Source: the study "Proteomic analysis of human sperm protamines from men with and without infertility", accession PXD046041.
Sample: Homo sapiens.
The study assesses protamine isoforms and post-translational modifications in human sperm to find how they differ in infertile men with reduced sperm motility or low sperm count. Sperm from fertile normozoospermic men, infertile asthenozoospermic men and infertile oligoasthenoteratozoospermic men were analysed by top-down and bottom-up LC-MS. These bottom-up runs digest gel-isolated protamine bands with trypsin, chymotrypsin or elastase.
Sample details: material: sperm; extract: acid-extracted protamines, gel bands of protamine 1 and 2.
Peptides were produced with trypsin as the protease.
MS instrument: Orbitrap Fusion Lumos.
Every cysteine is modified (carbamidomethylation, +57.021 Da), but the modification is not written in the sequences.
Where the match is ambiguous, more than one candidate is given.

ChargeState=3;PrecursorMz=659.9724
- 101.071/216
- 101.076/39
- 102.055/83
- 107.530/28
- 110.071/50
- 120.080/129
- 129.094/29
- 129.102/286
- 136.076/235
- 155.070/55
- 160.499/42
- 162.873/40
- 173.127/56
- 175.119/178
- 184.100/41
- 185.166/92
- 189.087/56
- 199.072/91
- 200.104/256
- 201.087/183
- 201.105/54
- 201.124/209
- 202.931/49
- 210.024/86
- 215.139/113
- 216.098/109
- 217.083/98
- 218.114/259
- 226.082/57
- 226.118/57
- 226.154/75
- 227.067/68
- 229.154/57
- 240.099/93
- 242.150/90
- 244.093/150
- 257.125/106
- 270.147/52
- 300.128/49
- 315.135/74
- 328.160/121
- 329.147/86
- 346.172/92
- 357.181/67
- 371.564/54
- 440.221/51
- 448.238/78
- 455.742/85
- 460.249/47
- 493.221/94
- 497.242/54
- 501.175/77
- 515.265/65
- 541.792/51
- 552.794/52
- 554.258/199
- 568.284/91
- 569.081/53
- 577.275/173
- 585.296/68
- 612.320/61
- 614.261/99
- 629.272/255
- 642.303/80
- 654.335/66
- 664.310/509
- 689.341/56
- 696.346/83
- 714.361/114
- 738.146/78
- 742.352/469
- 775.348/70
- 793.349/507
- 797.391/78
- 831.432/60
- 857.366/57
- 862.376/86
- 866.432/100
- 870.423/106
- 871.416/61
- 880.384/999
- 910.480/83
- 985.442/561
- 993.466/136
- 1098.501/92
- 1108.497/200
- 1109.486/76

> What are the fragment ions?
175.119,y1
448.238,y3
577.275,y4
664.310,y5
793.349,y6
880.384,y7
993.466,y8
497.242,y8²⁺
1108.497,y9
226.154,b2
629.272,b5
315.135,b5²⁺
742.352,b6
870.423,b7
985.442,b8
493.221,b8²⁺
775.348,y6-H2O
862.376,y7-H2O
714.361,a6
173.127,internal-LS-CO
189.087,internal-SE-CO
199.072,internal-SE-H2O
201.124,internal-LS
216.098,internal-NE-CO
217.083,internal-SE
226.082,internal-NE-H2O
242.150,internal-LQ
244.093,internal-NE
501.175,internal-PCNE
614.261,internal-PCNEL
101.071,Q immonium
102.055,E immonium

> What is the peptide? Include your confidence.
KPCNELQDLSESECLR [99%]

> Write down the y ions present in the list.
y1, y3, y4, y5, y6, y7, y8 and y9.

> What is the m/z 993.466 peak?
m/z 993.466 represents y8, namely the last 8 residues (LSESECLR), charge 1+.

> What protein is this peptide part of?
FMR1 neighbor protein (FMR1NB, Q8N0W7), residues 143 to 158.